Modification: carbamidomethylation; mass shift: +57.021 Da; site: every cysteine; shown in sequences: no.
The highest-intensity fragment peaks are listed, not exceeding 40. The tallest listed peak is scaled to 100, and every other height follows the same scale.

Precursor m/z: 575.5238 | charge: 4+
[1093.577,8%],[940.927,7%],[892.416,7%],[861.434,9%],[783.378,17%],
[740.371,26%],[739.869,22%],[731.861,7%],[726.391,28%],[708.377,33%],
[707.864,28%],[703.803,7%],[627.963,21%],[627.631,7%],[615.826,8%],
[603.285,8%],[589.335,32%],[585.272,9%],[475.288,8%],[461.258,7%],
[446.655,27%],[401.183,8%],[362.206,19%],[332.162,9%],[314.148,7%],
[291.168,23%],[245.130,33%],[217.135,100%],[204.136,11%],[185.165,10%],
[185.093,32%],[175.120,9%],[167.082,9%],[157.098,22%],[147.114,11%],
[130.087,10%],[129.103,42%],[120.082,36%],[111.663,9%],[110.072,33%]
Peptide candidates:
1) PFSSPSMSPSHGM(ox)NIHNLASGK (prob. 98%)
Elemental formula: C97H151N29O32S2; Monoisotopic mass: 2298.0521 Da; Protein's organism: Homo sapiens; Observed mass: 2298.066 Da; Order taken from the database: P1-F2, P9-I15
Peak identities:
110.072 immonium H
120.082 immonium F
129.103 y1-H2O
130.087 y1-NH3
147.114 y1
157.098 internal-SP-CO
167.082 internal-SP-H2O
185.093 internal-SP
204.136 y2
217.135 a2
245.130 b2
291.168 y3
314.148 b3-H2O
332.162 b3
362.206 y4
401.183 b4-H2O
475.288 y5
585.272 b6-H2O
589.335 y6
603.285 b6
627.631 y18^3+
707.864 y14-CH4SO^2+
708.377 y7-H2O
726.391 y7
739.869 y14^2+
740.371 y14^2+ M+1
783.378 y15^2+
892.416 y17^2+
1093.577 y11-CH4SO

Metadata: organism=Homo sapiens. Peptides were generated by digestion with trypsin. The fragments were produced by HCD.